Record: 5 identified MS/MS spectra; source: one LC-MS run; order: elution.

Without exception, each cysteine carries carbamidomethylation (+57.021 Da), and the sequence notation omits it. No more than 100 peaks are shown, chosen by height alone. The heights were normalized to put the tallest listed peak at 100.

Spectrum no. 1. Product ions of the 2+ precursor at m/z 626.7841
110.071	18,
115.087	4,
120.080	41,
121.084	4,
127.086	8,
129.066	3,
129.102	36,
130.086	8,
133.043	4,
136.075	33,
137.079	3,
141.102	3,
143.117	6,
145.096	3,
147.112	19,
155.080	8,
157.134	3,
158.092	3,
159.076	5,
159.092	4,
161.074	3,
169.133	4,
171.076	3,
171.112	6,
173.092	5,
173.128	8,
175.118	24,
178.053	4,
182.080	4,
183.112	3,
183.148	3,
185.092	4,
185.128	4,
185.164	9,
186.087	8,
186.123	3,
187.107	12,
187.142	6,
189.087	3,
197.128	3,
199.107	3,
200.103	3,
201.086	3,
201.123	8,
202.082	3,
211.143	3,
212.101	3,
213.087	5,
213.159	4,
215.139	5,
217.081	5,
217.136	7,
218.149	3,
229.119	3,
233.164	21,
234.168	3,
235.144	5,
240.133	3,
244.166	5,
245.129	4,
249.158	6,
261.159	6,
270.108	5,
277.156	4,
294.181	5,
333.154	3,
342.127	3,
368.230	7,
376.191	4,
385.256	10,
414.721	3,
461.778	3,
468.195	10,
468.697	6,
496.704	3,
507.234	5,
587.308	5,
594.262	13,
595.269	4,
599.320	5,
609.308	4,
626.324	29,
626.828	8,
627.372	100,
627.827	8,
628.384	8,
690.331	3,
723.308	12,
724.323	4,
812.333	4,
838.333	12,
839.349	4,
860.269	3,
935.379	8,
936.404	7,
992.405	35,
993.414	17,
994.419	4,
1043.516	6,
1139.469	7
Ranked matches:
  IFGPDESMSNR (near certain)
Interpreted peaks: 120.08 -> imm F, 992.41 -> y9, 175.12 -> y1, 233.16 -> a2, 993.41 -> y9 isotope, 594.26 -> y5, 723.31 -> y6, 838.33 -> y7, 468.20 -> y8++, 935.38 -> y8, 1139.47 -> y10, 261.16 -> b2, 468.70 -> y8++ isotope, 507.23 -> y4, 270.11 -> internal GPD, 121.08 -> imm F isotope, 994.42 -> y9 2nd isotope, 595.27 -> y5 isotope, 376.19 -> y3, 342.13 -> internal PDE, 496.70 -> y9++, 234.17 -> a2 isotope, 158.09 -> y1-NH3

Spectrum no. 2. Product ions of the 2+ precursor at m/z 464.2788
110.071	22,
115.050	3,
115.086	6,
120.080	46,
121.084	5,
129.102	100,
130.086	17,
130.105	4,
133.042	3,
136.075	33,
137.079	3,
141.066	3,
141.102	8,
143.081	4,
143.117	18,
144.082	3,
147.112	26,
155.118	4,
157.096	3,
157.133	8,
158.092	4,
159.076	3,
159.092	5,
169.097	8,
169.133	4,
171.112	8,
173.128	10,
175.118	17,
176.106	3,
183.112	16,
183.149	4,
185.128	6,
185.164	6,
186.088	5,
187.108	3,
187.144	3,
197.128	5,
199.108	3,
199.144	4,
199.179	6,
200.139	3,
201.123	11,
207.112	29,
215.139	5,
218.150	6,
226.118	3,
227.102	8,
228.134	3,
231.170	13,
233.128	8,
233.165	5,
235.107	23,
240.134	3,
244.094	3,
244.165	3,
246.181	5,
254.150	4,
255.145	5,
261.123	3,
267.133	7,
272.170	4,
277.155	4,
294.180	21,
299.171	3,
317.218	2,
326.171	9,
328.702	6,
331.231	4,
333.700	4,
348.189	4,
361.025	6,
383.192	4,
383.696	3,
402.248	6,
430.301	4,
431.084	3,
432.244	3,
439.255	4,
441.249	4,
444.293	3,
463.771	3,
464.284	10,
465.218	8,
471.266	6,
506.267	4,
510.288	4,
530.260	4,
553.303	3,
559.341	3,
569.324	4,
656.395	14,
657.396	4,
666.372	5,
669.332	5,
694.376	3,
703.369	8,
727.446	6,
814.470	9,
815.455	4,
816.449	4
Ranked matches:
  LSAPEVLAK (near certain)
Interpreted peaks: 129.10 -> y1-H2O, 147.11 -> y1, 130.09 -> y1-NH3, 183.11 -> b2-H2O, 656.40 -> y6, 201.12 -> b2, 173.13 -> a2, 814.47 -> y8, 328.70 -> y6++, 218.15 -> y2, 430.30 -> y4, 254.15 -> b3-H2O, 657.40 -> y6 isotope, 331.23 -> y3, 130.11 -> y1-H2O isotope, 244.17 -> a3, 559.34 -> y5, 200.14 -> y2-H2O

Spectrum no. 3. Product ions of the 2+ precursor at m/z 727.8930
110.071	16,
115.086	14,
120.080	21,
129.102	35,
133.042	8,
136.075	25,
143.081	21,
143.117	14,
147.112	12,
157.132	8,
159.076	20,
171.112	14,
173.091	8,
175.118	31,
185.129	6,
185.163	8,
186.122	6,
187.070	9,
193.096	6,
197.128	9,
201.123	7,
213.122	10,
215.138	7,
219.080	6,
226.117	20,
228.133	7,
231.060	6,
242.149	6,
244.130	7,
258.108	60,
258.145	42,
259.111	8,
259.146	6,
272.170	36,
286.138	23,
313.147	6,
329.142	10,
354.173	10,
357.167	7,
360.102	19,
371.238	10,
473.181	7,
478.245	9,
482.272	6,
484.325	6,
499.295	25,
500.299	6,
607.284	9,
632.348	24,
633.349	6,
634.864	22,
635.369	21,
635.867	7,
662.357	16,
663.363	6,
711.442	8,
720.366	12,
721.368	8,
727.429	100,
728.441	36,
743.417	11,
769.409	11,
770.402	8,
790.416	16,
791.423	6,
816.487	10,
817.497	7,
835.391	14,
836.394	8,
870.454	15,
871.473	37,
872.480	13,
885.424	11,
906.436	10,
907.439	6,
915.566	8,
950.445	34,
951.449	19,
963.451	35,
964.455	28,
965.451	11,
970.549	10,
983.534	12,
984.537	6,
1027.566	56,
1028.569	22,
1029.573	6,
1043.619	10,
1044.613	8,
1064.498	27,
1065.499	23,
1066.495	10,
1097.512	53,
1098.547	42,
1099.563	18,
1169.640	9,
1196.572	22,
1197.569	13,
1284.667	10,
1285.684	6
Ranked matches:
  VADAAGVQCVLVPR (near certain)
Interpreted peaks: 1027.57 -> y9, 258.15 -> a3, 871.47 -> y7, 272.17 -> y2, 175.12 -> y1, 286.14 -> b3, 1028.57 -> y9 isotope, 171.11 -> b2, 143.12 -> a2, 872.48 -> y7 isotope, 743.42 -> y6, 1284.67 -> y12, 371.24 -> y3, 329.14 -> internal ADAA, 970.55 -> y8, 1169.64 -> y11, 133.04 -> imm C(cam), 228.13 -> internal AGV, 1029.57 -> y9 2nd isotope, 259.15 -> a3 isotope, 484.33 -> y4
Likely co-fragmented peptide: AADMTGADIEAMTR, charge 2, m/z 726.83; its peaks: 143.08 -> b2, 258.11 -> b3, 478.25 -> y4, 607.28 -> y5, 720.37 -> y6, 835.39 -> y7, 906.44 -> y8, 963.45 -> y9, 1064.50 -> y10

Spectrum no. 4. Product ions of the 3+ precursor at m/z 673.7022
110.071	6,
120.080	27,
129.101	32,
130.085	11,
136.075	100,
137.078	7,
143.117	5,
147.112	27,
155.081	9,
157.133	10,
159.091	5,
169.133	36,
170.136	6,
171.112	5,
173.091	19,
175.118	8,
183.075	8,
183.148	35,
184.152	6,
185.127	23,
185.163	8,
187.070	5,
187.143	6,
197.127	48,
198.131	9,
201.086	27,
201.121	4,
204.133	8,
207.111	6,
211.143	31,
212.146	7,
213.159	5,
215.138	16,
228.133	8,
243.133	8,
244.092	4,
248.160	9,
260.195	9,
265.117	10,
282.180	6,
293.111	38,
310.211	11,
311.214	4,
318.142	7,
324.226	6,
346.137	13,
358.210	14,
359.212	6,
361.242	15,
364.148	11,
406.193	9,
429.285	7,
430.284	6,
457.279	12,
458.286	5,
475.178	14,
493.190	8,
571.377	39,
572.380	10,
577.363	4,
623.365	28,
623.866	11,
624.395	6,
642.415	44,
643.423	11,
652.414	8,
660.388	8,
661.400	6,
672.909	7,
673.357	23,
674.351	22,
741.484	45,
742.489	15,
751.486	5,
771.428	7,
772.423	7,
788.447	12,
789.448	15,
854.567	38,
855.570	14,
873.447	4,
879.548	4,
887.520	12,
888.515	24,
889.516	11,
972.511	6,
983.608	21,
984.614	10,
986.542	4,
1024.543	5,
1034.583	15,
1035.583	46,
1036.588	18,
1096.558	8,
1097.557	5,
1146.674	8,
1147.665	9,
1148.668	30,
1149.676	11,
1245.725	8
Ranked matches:
  LAVPVINDTPDYKFEIGK (very likely)
Interpreted peaks: 136.08 -> imm Y, 129.10 -> y1-H2O, 147.11 -> y1, 120.08 -> imm F, 185.13 -> b2, 130.09 -> y1-NH3, 157.13 -> a2, 1096.56 -> y9, 204.13 -> y2, 137.08 -> imm Y isotope, 1097.56 -> y9 isotope
Likely co-fragmented peptide: EAYELVAPILTK, charge 2, m/z 673.88; its peaks: 201.09 -> b2, 248.16 -> y2, 361.24 -> y3, 364.15 -> b3, 493.19 -> b4, 571.38 -> y5, 642.42 -> y6, 741.48 -> y7, 854.57 -> y8, 983.61 -> y9, 1146.67 -> y10

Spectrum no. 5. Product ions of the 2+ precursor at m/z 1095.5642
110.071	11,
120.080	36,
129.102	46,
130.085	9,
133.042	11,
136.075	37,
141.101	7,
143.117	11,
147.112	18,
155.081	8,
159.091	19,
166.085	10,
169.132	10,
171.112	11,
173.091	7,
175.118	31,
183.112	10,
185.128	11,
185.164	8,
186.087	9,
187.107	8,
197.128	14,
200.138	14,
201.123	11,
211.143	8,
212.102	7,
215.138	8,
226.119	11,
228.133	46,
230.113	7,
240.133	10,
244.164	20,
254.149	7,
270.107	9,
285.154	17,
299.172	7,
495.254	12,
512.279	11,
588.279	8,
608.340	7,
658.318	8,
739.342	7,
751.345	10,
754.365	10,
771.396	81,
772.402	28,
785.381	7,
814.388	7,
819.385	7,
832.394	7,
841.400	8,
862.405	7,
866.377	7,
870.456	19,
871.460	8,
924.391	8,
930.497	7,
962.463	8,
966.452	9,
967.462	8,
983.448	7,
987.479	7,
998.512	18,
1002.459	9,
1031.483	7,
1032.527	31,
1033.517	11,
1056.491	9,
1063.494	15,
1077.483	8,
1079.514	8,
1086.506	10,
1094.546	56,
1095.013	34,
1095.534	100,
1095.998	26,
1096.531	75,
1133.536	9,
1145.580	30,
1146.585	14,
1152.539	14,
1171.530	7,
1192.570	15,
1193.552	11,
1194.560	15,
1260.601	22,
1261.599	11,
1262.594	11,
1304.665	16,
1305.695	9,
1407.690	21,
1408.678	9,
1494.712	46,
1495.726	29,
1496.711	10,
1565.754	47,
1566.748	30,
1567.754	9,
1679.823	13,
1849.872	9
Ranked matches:
  LNIGNLASFDFQVPEEIQR (near certain)
Interpreted peaks: 771.40 -> y6, 1565.75 -> y13, 1494.71 -> y12, 228.13 -> b2, 120.08 -> imm F, 175.12 -> y1, 1145.58 -> y9, 1566.75 -> y13 isotope, 1495.73 -> y12 isotope, 772.40 -> y6 isotope, 1260.60 -> y10, 1407.69 -> y11, 870.46 -> y7, 998.51 -> y8, 285.15 -> internal NIG, 1192.57 -> b11, 200.14 -> a2, 1146.59 -> y9 isotope, 495.25 -> b5-NH3, 512.28 -> b5, 1262.59 -> y10 2nd isotope, 1261.60 -> y10 isotope, 754.37 -> y6-NH3, 1567.75 -> y13 2nd isotope, 1849.87 -> y16, 871.46 -> y7 isotope, 299.17 -> internal NLA, 608.34 -> b6-NH3, 739.34 -> y12-NH3++, 930.50 -> b9

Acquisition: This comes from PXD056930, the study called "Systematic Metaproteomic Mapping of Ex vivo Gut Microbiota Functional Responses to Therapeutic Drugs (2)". The sample: organism: human gut metagenome; material: feces (ex vivo cultured gut microbiota). Proteolysis: trypsin. Mass spectrometer Orbitrap Exploris 480, fragmentation HCD.